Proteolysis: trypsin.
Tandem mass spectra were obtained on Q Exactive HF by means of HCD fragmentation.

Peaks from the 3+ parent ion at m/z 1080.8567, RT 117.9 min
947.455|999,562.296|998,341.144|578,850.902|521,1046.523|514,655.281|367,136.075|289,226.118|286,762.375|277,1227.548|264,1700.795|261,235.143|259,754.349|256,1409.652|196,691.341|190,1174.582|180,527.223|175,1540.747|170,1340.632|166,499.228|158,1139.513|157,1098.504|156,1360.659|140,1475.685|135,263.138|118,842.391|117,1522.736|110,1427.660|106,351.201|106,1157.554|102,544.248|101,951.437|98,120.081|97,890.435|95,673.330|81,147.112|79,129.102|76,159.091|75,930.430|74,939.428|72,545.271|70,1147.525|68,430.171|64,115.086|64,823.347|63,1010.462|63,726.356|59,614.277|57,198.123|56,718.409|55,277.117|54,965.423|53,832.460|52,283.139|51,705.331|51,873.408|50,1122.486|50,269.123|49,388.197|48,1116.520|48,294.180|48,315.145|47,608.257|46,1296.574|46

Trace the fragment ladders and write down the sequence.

At charge 3+, a precursor m/z of 1080.8567 gives a neutral mass of 3239.548 Da.

y fragments, read from the C-terminus, starting with one water and one proton (19.018):
y1 147.112: +128.094 = K
y2 294.180: +147.068 = F
y3 351.201: +57.021 = G
y5 562.296: +211.095 = a gap consistent with N + P
y6 691.341: +129.045 = E
y7 762.375: +71.034 = A
y8 890.435: +128.060 = Q
y9 947.455: +57.020 = G
y10 1046.523: +99.068 = V
y11 1174.582: +128.059 = Q
y12 1360.659: +186.077 = W
y13 1475.685: +115.026 = D
y15 1700.795: +225.110 = a gap consistent with P + Q
From the last y ion up to MH+: 1539.76 = a gap, left open

The b ladder begins at 1.007 (a proton) and is read from the N-terminus:
b2 263.138: +262.131 = a gap consistent with V + Y
b 608.257: +345.119 = a gap, left open
b 823.347: +215.090 = a gap consistent with N + T, or Q + S
b 951.437: +128.090 = K
b 1098.504: +147.067 = F
b 1227.548: +129.044 = E
b 1340.632: +113.084 = L/I
b 1427.660: +87.028 = S
b 1540.747: +113.087 = L/I

That gives [262.131][345.119][215.090]KFELSL[225.110]DWQVGQAE[211.095]GFK; these steps do not settle the rest. L is written for L/I.

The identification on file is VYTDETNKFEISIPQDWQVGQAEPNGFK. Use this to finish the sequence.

262.131 = VY (calculated 262.132)
345.119 = TDE (calculated 345.117)
215.090 = TN (calculated 215.091)
225.110 = PQ (calculated 225.111)
211.095 = PN (calculated 211.096)
Whole peptide: calculated 3239.541 Da, measured 3239.548.

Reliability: 0.99
Peak labels: 147.112 y1; 294.180 y2; 351.201 y3; 562.296 y5; 691.341 y6; 762.375 y7; 890.435 y8; 947.455 y9; 1046.523 y10; 1174.582 y11; 1360.659 y12; 1475.685 y13; 1700.795 y15; 850.902 y15++; 263.138 b2; 608.257 b5; 823.347 b7; 951.437 b8; 1098.504 b9; 1227.548 b10; 614.277 b10++; 1340.632 b11; 1427.660 b12; 1540.747 b13; 129.102 y1-H2O; 545.271 y5-NH3; 673.330 y6-H2O; 873.408 y8-NH3; 930.430 y9-NH3; 1157.554 y11-NH3; 842.391 y15-NH3++; 1409.652 b12-H2O; 705.331 b12-H2O++; 1522.736 b13-H2O; 235.143 a2; 198.123 int(PQ-CO); 226.118 int(PQ); 269.123 int(PNG); 277.117 int(FE); 315.145 int(WQ); 341.144 int(PQD); 430.171 int(QDW); 527.223 int(PQDW); 655.281 int(PQDWQ); 754.349 int(PQDWQV); 120.081 imm F; 136.075 imm Y; 159.091 imm W